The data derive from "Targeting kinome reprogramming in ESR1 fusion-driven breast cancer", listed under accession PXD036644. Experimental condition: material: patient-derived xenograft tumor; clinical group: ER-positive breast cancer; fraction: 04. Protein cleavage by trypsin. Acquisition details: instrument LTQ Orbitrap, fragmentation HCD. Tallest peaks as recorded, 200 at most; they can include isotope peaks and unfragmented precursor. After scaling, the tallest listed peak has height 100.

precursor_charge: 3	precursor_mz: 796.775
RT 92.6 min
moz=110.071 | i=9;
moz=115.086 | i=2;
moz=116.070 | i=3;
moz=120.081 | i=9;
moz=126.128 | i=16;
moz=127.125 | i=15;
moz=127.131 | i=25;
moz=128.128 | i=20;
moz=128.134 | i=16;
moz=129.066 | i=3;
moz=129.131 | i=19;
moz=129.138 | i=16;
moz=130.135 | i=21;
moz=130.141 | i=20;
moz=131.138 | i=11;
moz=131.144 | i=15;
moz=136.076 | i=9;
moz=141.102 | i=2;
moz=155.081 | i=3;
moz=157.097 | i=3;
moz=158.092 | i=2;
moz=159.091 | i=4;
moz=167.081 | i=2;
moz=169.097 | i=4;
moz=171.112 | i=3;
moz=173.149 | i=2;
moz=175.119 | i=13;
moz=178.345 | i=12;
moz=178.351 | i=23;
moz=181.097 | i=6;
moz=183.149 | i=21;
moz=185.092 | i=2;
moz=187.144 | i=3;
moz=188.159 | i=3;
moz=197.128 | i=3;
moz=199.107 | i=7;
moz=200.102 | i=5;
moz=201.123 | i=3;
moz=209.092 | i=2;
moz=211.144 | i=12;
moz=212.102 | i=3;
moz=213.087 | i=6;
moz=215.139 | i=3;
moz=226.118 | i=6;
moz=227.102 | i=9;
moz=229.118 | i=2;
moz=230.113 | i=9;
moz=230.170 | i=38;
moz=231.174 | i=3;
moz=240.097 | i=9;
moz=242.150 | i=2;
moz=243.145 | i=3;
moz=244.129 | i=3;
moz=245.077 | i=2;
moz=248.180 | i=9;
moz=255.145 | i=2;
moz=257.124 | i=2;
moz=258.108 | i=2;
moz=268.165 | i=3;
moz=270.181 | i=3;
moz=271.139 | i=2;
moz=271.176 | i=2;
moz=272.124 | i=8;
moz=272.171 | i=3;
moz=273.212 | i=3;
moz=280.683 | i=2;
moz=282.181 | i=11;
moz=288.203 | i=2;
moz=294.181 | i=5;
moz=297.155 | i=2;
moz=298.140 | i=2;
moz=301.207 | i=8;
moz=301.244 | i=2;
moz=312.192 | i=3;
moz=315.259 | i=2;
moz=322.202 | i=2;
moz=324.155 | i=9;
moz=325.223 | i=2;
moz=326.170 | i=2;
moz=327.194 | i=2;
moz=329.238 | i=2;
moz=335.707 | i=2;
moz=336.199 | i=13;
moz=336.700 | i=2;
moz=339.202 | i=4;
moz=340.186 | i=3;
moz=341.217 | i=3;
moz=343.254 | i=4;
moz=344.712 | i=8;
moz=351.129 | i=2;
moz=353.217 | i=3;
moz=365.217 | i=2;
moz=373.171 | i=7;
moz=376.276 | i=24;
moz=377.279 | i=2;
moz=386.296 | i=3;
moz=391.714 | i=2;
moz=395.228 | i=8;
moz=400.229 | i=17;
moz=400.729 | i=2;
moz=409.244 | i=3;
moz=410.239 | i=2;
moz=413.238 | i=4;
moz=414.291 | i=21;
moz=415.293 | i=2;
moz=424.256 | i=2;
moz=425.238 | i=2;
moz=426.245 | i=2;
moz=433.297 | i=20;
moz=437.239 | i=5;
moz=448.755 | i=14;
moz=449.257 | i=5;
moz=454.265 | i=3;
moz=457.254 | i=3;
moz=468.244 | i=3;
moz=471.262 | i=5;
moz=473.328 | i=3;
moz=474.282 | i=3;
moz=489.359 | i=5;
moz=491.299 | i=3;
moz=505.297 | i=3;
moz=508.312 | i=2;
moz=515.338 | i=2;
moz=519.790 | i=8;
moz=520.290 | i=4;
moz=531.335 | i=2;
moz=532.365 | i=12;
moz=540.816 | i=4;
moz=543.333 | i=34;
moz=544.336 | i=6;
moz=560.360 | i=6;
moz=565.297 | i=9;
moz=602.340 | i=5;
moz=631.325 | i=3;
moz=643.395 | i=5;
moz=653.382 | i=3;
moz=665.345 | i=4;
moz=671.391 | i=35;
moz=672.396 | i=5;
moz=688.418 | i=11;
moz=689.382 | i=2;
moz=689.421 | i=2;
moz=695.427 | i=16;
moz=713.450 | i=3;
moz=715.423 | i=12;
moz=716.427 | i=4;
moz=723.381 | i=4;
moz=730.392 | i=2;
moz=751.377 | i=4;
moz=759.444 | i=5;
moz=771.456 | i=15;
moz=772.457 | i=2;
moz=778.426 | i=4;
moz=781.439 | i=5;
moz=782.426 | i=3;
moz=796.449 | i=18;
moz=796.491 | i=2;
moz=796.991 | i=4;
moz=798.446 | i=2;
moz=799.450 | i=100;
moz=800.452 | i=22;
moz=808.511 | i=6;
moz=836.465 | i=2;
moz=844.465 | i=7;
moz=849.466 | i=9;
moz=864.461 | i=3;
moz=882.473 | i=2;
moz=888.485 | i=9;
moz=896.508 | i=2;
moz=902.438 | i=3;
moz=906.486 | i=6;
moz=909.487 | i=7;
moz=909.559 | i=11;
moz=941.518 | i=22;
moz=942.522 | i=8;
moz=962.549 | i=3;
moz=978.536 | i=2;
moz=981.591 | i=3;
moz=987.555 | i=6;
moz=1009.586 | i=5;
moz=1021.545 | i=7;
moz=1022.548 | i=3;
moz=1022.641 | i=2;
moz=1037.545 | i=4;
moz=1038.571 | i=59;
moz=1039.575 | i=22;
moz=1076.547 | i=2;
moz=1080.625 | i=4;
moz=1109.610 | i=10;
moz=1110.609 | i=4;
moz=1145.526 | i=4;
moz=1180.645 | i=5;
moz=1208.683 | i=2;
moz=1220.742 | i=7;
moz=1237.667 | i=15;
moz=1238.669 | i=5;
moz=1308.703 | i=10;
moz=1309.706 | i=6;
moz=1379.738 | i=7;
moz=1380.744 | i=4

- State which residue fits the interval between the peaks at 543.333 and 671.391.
  Observed difference: 128.058. Matching residue: glutamine (Q). Residue mass: 128.059.

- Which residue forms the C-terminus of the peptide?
  Arginine [R].

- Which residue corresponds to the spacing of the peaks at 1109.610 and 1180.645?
  The residue matching the gap of 71.035 is alanine (A), residue mass 71.037.

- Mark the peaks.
  m/z 175.12: y1 +R
m/z 288.20: y2 +L
m/z 474.28: y3 +W
m/z 602.34: y4 +Q
m/z 715.42: y5 +L
m/z 844.47: y6 +E
m/z 941.52: y7 +P
m/z 471.26: y7++
m/z 1038.57: y8 +P
m/z 519.79: y8++
m/z 1109.61: y9 +A
m/z 1180.65: y10 +A
m/z 1237.67: y11 +G
m/z 1308.70: y12 +A
m/z 1379.74: y13 +A
m/z 301.21: b1 +[+229.1629]-A
m/z 414.29: b2 +L
m/z 543.33: b3 +E
m/z 671.39: b4 +Q
m/z 799.45: b5 +Q
m/z 896.51: b6 +P
m/z 1009.59: b7 +L
m/z 1080.63: b8 +A
m/z 1208.68: b10 +AG
m/z 158.09: y1-NH3
m/z 271.18: y2-NH3
m/z 457.25: y3-NH3
m/z 1021.55: y8-NH3
m/z 653.38: b4-H2O
m/z 781.44: b5-H2O
m/z 782.43: b5-NH3
m/z 273.21: a1
m/z 386.30: a2
m/z 515.34: a3
m/z 643.40: a4
m/z 771.46: a5
m/z 981.59: a7
m/z 129.07: int(AG)
m/z 141.10: int(AP-CO)
m/z 169.10: int(AP)
m/z 183.15: int(PL-CO)
m/z 199.11: int(PE-CO)
m/z 200.10: int(AAG)
m/z 209.09: int(PE-H2O)
m/z 211.14: int(PL)
m/z 226.12: int(QP)
m/z 227.10: int(PE)
m/z 230.11: int(EQ-CO)
m/z 240.10: int(EQ-H2O)
m/z 242.15: int(LQ)
m/z 257.12: int(QQ)
m/z 258.11: int(EQ)
m/z 271.14: int(AAGA)
m/z 282.18: int(PLA)
m/z 297.16: int(GAAP)
m/z 324.16: int(PPE)
m/z 339.20: int(QPL)
m/z 340.19: int(PEL)
m/z 353.22: int(PLAA)
m/z 410.24: int(QPLA)
m/z 437.24: int(PPEL)
m/z 468.24: int(PELQ)
m/z 565.30: int(PPELQ)
m/z 751.38: int(PPELQW)
m/z 159.09: Imm-W
m/z 230.17: whole tag
m/z 126.13: tag reporter
m/z 127.13: tag reporter
m/z 127.13: tag reporter
m/z 128.13: tag reporter
m/z 128.13: tag reporter
m/z 129.13: tag reporter
m/z 129.14: tag reporter
m/z 130.14: tag reporter
m/z 130.14: tag reporter
m/z 131.14: tag reporter
m/z 131.14: tag reporter
m/z 231.17: whole tag isotope
m/z 415.29: b2 isotope
m/z 520.29: y8++ isotope
m/z 544.34: b3 isotope
m/z 672.40: b4 isotope
m/z 716.43: y5 isotope
m/z 772.46: a5 isotope
m/z 800.45: b5 isotope
m/z 942.52: y7 isotope
m/z 1022.55: y8-NH3 isotope
m/z 1039.58: y8 isotope
m/z 1110.61: y9 isotope
m/z 1238.67: y11 isotope
m/z 1309.71: y12 isotope
m/z 1380.74: y13 isotope

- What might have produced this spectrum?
  [+229.1629]-ALEQQPLAAGAAPPELQWLR
Confidence: 99%